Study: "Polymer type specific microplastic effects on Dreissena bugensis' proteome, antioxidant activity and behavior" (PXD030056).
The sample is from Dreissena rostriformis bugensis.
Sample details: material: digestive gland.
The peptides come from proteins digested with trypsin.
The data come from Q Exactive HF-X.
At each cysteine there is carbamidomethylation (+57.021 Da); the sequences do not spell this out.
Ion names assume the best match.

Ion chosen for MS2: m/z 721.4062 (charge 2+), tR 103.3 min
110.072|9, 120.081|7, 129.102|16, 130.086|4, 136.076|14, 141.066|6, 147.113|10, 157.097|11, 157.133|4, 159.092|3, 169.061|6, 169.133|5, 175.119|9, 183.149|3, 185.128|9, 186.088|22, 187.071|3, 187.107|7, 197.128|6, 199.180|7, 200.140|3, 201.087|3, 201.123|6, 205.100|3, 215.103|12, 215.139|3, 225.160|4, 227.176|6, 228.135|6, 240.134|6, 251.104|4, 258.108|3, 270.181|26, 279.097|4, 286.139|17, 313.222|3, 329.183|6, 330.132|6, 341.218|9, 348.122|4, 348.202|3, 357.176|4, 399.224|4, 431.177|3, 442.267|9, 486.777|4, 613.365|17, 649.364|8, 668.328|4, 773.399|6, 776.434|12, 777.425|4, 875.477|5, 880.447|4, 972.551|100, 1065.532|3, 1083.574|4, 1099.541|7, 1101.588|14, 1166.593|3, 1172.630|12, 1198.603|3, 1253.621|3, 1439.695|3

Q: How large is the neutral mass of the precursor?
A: 1440.798 Da [(m/z − 1.00728) × 2].

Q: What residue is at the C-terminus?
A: Arginine [R].

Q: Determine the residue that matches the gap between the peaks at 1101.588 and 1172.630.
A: With a residue mass of 71.037, alanine (A) matches the gap of 71.042.

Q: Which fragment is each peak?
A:
  175.119 y1+ +R
  613.365 y5+
  776.434 y6+ +Y
  972.551 y8+ +PV
  486.777 y8++
  1101.588 y9+ +E
  1172.630 y10+ +A
  157.097 b2+ +GV
  270.181 b3+ +L
  341.218 b4+ +A
  1083.574 y9-H2O+
  129.102 a2+
  313.222 a4+
  157.133 LA-CO internal
  169.133 PV-CO internal
  185.128 LA internal
  197.128 PV internal
  201.087 AE internal
  136.076 Y immonium

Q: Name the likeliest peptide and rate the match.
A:
1. GVLAEPVYPEIVR (high)

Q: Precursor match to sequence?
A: The theoretical value, m/z 721.4061, yields a relative error of +0.1 ppm.